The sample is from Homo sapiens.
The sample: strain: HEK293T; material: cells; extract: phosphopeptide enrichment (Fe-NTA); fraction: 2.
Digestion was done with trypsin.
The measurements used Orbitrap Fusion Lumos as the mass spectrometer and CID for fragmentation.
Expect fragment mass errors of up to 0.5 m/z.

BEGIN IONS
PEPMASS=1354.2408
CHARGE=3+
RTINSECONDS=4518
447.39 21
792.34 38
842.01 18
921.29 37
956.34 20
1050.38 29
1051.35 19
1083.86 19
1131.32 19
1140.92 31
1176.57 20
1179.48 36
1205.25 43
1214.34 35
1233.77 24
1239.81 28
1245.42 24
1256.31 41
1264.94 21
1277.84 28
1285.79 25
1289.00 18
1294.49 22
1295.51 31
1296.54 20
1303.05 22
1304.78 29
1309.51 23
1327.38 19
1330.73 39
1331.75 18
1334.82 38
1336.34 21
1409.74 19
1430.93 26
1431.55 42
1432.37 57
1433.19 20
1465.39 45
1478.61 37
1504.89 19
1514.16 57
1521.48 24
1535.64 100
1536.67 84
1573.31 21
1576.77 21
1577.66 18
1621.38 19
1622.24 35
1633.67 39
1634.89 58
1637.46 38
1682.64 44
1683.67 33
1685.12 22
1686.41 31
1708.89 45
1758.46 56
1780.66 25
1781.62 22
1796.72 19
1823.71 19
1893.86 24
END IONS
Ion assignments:
mz,ion
447.39,y2
792.34,y5
842.01,y13-H3PO4++
921.29,y6
1050.38,y7
1051.35,y7 isotope
1140.92,b18++
1176.57,y18++
1179.48,y8
1214.34,b19++
1239.81,y30+++
1277.84,b21-H3PO4++
1294.49,y9
1409.74,y10
1478.61,y11-H3PO4
1521.48,b25-H3PO4++
1535.64,y12-H3PO4
1536.67,y12-H3PO4 isotope
1576.77,b12-H2O or y11
1621.38,y24++
1633.67,y12
1634.89,b26++
1682.64,y13-H3PO4
1683.67,y13-H3PO4 isotope
1708.89,y28-H3PO4++
1780.66,y13
1781.62,y13 isotope
1796.72,a14
1893.86,y14
Peptide matches:
1. (+229.16)-DTTGSGATDSK(+229.16)DDDDIDLFGS(+79.97)DDEEESEEAK(+229.16) | moderate
Measured neutral mass: 4059.701 Da